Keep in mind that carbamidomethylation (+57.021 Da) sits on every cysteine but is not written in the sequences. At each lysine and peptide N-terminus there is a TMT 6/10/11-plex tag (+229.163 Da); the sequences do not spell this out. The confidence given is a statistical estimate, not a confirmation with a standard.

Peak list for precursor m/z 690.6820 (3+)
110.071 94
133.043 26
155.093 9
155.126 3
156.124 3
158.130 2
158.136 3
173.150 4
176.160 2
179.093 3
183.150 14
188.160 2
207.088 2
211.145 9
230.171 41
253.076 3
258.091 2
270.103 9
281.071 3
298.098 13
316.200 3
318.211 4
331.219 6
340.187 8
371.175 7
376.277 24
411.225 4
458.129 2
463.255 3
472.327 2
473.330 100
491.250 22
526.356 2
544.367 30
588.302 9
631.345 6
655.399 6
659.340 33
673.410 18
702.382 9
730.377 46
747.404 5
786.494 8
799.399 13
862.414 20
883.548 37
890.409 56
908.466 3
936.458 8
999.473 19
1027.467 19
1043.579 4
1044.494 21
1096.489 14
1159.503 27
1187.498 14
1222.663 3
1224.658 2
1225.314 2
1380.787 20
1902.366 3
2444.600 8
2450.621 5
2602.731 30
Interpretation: TCPAACHCPLEAPK 99%
Mods: only the fixed ones
Theoretical neutral mass: 2069.0262 Da
Precursor mass error: -1.0 ppm
Backbone bonds with an ion: 13 of 13
Protein match: CCN family member 1 (CCN1, O00622)
Species: Homo sapiens
Observed mass: 2069.024 Da
Annotation: 376.277 = y1 +K | 473.330 = y2 +P | 544.367 = y3 +A | 673.410 = y4 +E | 786.494 = y5 +L | 883.548 = y6 +P | 1043.579 = y7 +C | 331.219 = b1 +T | 491.250 = b2 +C | 588.302 = b3 +P | 659.340 = b4 +A | 730.377 = b5 +A | 890.409 = b6 +C | 1027.467 = b7 +H | 1187.498 = b8 +C | 526.356 = y3-H2O | 655.399 = y4-H2O | 463.255 = a2 | 631.345 = a4 | 702.382 = a5 | 862.414 = a6 | 999.473 = a7 | 1159.503 = a8 | 183.150 = int PL-CO | 211.145 = int PL | 258.091 = int CP | 270.103 = int CH-CO | 298.098 = int CH | 340.187 = int PLE | 371.175 = int CPL | 411.225 = int PLEA | 458.129 = int CHC | 110.071 = Imm-H | 133.043 = Imm-C(cam) | 230.171 = whole tag

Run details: The sample was obtained from Homo sapiens. Experimental condition: strain: iPSC line with NKX2-1 GFP and SFTPC tdTomato reporters; material: iPSC-derived alveolar epithelial type 2 cells; genotype: doxycycline-inducible KRAS G12D in AAVS1; extract: whole proteome; tmt mix: doxycycline vs vehicle. The enzyme used for digestion was trypsin. These spectra were measured on Q Exactive HF-X. Charge deconvolution was applied to those fragments whose charge was readable.